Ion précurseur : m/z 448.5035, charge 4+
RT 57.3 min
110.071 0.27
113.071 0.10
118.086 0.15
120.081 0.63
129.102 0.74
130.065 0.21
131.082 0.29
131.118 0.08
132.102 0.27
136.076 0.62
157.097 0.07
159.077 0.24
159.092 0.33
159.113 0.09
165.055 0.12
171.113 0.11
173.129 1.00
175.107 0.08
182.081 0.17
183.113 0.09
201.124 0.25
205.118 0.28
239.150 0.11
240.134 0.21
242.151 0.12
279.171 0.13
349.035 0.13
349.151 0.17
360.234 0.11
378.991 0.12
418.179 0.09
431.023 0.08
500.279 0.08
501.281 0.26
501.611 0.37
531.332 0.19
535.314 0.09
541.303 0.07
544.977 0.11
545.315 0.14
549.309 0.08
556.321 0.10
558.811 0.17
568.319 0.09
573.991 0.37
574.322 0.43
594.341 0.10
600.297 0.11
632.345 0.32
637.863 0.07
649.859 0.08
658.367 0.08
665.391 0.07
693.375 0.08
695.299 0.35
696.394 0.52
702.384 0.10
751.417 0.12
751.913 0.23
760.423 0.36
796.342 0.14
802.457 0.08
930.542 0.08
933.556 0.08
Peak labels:
* 118.09 = y1
* 205.12 = y2
* 558.81 = y10++
* 632.35 = y11++
* 696.39 = y12++
* 760.42 = y13++
* 544.98 = y14+++
* 573.99 = y15+++
* 159.08 = b2
* 665.39 = b12++
* 751.42 = y13-H2O++
* 751.91 = y13-NH3++
* 131.08 = a2
* 120.08 = F immonium
* 159.09 = W immonium
* 545.32 = y14+++ 13C
* 574.32 = y15+++ 13C
Call: ASIQKFGERALKAWSV
Estimated probability: 0.99
Elemental formula: C82H131N23O22
Theoretical neutral mass: 1789.9839 Da
Backbone bonds with an ion: 9 of 15
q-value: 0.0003
Observed mass: 1789.985 Da

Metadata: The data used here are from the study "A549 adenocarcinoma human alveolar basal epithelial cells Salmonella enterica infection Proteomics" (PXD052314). Species in the dataset: Escherichia coli and Homo sapiens. Sample conditions: strain: A549; material: cells. The experiment did not involve protease digestion of the sample. The fragmentation method was HCD, and the measurements were made on Orbitrap Exploris 480.